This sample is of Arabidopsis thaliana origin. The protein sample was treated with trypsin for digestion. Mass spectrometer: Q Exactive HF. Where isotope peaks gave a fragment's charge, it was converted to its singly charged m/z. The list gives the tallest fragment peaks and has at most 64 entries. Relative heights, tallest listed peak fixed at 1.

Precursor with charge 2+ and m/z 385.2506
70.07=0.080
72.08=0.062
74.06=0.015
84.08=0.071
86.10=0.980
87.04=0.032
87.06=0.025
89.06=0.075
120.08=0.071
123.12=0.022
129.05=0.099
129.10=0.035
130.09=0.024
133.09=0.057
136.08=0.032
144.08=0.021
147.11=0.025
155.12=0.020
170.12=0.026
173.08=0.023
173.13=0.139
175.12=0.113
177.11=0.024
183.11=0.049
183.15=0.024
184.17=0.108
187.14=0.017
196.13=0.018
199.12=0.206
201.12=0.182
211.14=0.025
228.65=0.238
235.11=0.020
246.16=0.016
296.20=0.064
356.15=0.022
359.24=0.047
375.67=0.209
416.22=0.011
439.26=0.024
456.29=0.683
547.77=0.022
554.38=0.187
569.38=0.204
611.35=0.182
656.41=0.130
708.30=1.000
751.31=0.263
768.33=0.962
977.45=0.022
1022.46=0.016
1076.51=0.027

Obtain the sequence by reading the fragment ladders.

Taking the precursor at m/z 385.2506 with its charge of 2+, we get a neutral mass of 768.487 Da.

y series, read from the C-terminus, beginning at water plus a proton (19.018):
y1 175.12: +156.10 = R
y2 246.16: +71.04 = A
y3 359.24: +113.08 = L/I
y4 456.29: +97.05 = P
y5 569.38: +113.09 = L/I
y6 656.41: +87.03 = S
Last y ion to MH+: 113.08 = L/I

For the matched peptide, LSLPLAR, the calculated mass is 768.486 Da. The mass differences alone cannot distinguish L from I.

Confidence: 0.99
Peak labels:
- 70.07: Imm-P
- 86.10: Imm-L/I
- 173.13: a2
- 175.12: y1
- 183.11: b2-H2O
- 183.15: int LP-CO
- 201.12: b2
- 211.14: int LP
- 228.65: y4++
- 246.16: y2
- 296.20: b3-H2O
- 359.24: y3
- 439.26: y4-NH3
- 456.29: y4
- 569.38: y5
- 656.41: y6